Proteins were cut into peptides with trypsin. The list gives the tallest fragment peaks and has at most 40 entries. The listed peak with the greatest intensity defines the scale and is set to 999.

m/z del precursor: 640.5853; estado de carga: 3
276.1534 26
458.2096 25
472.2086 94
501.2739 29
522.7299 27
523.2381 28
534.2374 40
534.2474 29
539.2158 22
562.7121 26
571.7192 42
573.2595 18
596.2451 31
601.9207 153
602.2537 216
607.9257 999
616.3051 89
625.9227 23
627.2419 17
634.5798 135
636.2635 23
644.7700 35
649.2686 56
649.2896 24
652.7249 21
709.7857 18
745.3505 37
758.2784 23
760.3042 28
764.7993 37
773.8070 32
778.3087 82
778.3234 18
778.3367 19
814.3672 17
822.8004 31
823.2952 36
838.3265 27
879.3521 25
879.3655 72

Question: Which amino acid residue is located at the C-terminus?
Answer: Lysine, i.e. K.

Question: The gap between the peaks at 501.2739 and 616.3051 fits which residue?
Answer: Difference 115.0312, in line with aspartate (D) (residue mass 115.0269).

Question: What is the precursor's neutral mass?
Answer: (m/z − 1.00728) × 3 = 1918.734 Da.

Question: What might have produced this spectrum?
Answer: KRSEDES(ph)ETEDEEEK
Confidence in the match: 99%

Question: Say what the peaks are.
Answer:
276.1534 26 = y2
458.2096 25 = unassigned
472.2086 94 = b8-98^2
501.2739 29 = b4
522.7299 27 = b9-98^2
523.2381 28 = unassigned
534.2374 40 = y4
534.2474 29 = unassigned
539.2158 22 = y9-98^2
562.7121 26 = b9-18^2
571.7192 42 = b9^2
573.2595 18 = unassigned
596.2451 31 = unassigned
601.9207 153 = unassigned
602.2537 216 = unassigned
607.9257 999 = precursor-98^3
616.3051 89 = b5
625.9227 23 = unassigned
627.2419 17 = b10-18^2
634.5798 135 = precursor-18^3
636.2635 23 = unassigned
644.7700 35 = b11-98^2
649.2686 56 = y5
649.2896 24 = unassigned
652.7249 21 = y10^2
709.7857 18 = unassigned
745.3505 37 = b6
758.2784 23 = b12^2
760.3042 28 = y6-18
764.7993 37 = unassigned
773.8070 32 = b13-98^2
778.3087 82 = y6
778.3234 18 = unassigned
778.3367 19 = unassigned
814.3672 17 = b7-98
822.8004 31 = b13^2
823.2952 36 = b13^2 13C
838.3265 27 = b14-98^2
879.3521 25 = y7
879.3655 72 = unassigned

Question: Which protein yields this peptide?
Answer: DNA replication licensing factor MCM3 (MCM3, P25205), residues 666 to 680.

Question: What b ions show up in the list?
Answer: b4, b5, b6, b9, b12 and b13.

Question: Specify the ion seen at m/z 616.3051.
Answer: The ion b5 accounts for m/z 616.3051: the first 5 residues (KRSED), charge 1+.

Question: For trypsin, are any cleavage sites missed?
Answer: missed=2; after K1 and R2.